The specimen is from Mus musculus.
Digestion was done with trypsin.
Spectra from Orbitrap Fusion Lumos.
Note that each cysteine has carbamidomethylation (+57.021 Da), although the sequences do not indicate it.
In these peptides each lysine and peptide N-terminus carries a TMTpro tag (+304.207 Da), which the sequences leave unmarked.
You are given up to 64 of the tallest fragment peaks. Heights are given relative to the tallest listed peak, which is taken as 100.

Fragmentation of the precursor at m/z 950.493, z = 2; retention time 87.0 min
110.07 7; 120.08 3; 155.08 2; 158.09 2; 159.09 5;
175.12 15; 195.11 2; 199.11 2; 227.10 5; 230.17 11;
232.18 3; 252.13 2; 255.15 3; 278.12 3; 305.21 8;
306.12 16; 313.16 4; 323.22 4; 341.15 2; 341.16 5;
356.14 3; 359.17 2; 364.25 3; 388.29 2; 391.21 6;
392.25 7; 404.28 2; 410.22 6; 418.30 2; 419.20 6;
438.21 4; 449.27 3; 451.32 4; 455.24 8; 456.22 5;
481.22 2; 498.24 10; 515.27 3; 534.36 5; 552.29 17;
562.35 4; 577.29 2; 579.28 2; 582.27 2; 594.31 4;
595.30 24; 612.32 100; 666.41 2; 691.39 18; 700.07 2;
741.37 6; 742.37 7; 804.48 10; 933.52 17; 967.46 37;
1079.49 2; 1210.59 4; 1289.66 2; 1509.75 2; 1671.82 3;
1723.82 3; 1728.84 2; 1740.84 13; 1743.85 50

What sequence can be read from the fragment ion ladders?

Precursor record: m/z 950.493 | charge 2+ | neutral mass 1898.971 Da.

Beginning at water plus a proton (19.018), read the y ions from the C-terminus:
y1 175.12: +156.10 = R
y(n) 515.27: +340.15 = a gap that this step does not resolve
y(n) 612.32: +97.05 = P
y(n) 741.37: +129.05 = E
y(n) 967.46: +226.09 = a gap consistent with E + P
Delta (MH+ - last y): 932.52 = a gap that this step does not resolve

The b series goes from the N-terminus, and its starting value is a proton (1.007):
b1 392.25: +391.24 = S with the terminal +304.21
b2 449.27: +57.02 = G
b3 562.35: +113.08 = L/I
b4 691.39: +129.04 = E
b5 804.48: +113.09 = L/I
b6 933.52: +129.04 = E

From these steps alone: SGLELE<226.09>EP<340.15>R. Any L could be I.

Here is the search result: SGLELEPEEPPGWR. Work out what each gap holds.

226.09: PE, 226.095 by calculation
340.15: PGW, 340.154 by calculation
The peptide's calculated mass is 1898.970 Da.

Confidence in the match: 99%
Identified fragments: 175.12 y1 | 515.27 y4 | 612.32 y5 | 741.37 y6 | 967.46 y8 | 392.25 b1 | 449.27 b2 | 562.35 b3 | 691.39 b4 | 804.48 b5 | 933.52 b6 | 158.09 y1-NH3 | 498.24 y4-NH3 | 595.30 y5-NH3 | 364.25 a1 | 534.36 a3 | 155.08 internal PG | 195.11 internal PP | 199.11 internal EP-CO | 227.10 internal EP | 252.13 internal PPG | 341.16 internal PGW | 356.14 internal EPE | 438.21 internal PPGW | 159.09 imm W | 305.21 intact tag